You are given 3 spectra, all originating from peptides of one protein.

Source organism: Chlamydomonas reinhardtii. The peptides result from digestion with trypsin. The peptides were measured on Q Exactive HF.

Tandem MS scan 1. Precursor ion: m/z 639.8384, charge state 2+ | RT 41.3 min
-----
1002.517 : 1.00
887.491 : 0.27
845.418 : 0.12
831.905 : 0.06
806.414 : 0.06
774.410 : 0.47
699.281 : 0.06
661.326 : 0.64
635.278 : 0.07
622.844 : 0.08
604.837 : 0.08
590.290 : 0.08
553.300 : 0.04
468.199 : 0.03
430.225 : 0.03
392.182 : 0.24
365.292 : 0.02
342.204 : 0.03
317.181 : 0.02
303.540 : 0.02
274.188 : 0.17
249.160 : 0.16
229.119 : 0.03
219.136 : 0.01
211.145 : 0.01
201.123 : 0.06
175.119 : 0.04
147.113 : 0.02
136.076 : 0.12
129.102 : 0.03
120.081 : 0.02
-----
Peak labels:
| m/z | ion |
|---|---|
| 1002.517 | y9 |
| 661.326 | y6 |
| 774.410 | y7 |
| 887.491 | y8 |
| 392.182 | b3 |
| 274.188 | y2 |
| 249.160 | a2 |
| 136.076 | imm Y |
| 590.290 | y5 |
| 201.123 | int(LD-CO) |
| 175.119 | y1 |
| 229.119 | int(LD) |
| 342.204 | int(LDL) |
First choice: YLDLIANSDVR
Match probability: 0.99

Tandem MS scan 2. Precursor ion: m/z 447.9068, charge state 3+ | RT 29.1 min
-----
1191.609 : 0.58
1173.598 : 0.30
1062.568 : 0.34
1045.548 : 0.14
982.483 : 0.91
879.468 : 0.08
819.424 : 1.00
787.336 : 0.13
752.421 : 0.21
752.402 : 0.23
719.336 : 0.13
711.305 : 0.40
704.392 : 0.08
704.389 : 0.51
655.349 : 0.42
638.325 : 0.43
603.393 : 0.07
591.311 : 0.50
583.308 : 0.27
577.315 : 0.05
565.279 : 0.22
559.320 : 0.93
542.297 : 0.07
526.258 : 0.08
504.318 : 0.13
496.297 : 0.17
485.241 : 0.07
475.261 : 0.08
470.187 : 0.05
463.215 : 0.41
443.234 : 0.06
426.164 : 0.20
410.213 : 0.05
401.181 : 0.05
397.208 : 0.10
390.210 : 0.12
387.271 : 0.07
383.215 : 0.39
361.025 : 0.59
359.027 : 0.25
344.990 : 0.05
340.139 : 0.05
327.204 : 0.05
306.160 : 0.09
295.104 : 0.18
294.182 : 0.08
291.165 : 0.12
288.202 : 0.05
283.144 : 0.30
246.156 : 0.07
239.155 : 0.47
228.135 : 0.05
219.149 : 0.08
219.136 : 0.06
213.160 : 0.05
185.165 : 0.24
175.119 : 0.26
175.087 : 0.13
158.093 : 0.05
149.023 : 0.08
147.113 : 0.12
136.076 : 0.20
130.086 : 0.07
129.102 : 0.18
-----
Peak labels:
| m/z | ion |
|---|---|
| 819.424 | y8 |
| 982.483 | y9 |
| 591.311 | y6 |
| 463.215 | y5 |
| 185.165 | a2 |
| 565.279 | y10++ |
| 136.076 | imm Y |
| 426.164 | int(FYD) |
| 129.102 | y1-H2O |
| 147.113 | y1 |
| 291.165 | y3 |
| 704.392 | y7 |
| 130.086 | y1-NH3 |
| 410.213 | y8++ |
| 213.160 | b2 |
First choice: LVFYDLKGDGSK
Match probability: 0.99

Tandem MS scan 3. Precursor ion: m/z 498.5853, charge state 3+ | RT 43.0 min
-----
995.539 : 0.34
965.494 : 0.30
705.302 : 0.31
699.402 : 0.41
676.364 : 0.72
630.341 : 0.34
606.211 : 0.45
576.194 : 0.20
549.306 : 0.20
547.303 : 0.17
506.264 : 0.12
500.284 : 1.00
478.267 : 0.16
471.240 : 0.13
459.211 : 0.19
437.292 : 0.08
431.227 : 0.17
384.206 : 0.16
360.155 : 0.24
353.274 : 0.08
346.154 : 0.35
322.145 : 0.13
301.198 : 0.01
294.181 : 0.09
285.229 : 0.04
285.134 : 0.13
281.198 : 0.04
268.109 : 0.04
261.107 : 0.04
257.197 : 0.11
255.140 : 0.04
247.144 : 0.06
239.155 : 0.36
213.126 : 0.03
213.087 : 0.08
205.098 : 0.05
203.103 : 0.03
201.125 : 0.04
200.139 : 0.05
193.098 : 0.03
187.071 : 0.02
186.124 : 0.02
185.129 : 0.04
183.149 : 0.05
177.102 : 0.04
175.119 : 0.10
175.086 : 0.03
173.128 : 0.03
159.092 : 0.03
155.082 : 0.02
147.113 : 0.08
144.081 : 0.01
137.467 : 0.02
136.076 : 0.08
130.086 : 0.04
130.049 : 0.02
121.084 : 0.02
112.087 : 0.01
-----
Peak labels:
| m/z | ion |
|---|---|
| 676.364 | y6 |
| 705.302 | b6 |
| 384.206 | b3 |
| 471.240 | b4 |
| 285.134 | b2 |
| 147.113 | y1 |
| 200.139 | y2-H2O |
| 130.086 | y1-NH3 |
| 201.125 | y2-NH3 |
First choice: FHVSM(+15.99)SLPDFVAK
Match probability: 0.98

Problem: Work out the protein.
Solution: Lysine--tRNA ligase (CHLRE_03g160500v5, A8J7C8).

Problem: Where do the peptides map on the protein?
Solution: FHVSMSLPDFVAK (106-118), LVFYDLKGDGSK (149-160), YLDLIANSDVR (239-249).

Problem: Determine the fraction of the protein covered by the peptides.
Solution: Of 591 residues, they cover 36 (6%).